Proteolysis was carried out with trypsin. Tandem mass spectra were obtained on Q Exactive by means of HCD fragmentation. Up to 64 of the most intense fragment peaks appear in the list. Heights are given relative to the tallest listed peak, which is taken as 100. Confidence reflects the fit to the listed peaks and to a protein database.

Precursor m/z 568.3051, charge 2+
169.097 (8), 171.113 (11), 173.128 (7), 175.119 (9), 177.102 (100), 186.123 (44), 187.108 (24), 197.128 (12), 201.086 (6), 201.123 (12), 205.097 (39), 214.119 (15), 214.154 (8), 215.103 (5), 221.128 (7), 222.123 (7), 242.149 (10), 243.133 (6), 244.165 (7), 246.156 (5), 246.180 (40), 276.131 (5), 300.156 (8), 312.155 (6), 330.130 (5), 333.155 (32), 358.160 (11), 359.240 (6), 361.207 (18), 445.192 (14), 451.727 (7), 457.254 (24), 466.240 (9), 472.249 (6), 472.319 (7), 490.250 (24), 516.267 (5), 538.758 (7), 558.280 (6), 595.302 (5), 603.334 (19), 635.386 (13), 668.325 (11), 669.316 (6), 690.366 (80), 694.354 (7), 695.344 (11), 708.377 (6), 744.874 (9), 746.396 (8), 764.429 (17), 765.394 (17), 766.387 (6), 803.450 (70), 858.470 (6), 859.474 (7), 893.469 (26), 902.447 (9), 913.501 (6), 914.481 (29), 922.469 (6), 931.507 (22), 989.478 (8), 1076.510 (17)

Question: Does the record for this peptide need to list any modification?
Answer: No, nothing to report.

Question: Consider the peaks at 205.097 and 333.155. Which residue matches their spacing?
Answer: The spacing comes out at 128.058. That corresponds to glutamine (Q), residue mass 128.059.

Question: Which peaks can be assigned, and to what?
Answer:
| m/z | ion |
|---|---|
| 246.180 | y2 +VK |
| 361.207 | y3 +D |
| 490.250 | y4 +E |
| 603.334 | y5 +L |
| 690.366 | y6 +S |
| 803.450 | y7 +L |
| 931.507 | y8 +Q |
| 205.097 | b2 +GF |
| 333.155 | b3 +Q |
| 913.501 | y8-18 |
| 914.481 | y8-17 |
| 457.254 | y8-18^2 |
| 177.102 | a2 |
| 173.128 | internal LS-28 |
| 187.108 | internal DV-28 |
| 201.123 | internal LS |
| 214.154 | internal QL-28 |
| 215.103 | internal DV |
| 242.149 | internal QL |
| 243.133 | internal LE |
| 276.131 | internal FQ |
| 358.160 | internal LED |
| 445.192 | internal SLED |

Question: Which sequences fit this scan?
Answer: {"GFQLSLEDVK": "99%"}

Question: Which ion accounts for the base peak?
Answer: The peak at m/z 177.102 is a2: the first 2 residues (GF), charge 1+, minus CO.

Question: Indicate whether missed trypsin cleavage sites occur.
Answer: Missed sites: 0.

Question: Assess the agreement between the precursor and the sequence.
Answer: The theoretical m/z is 568.3033, which gives an error of +3.1 ppm.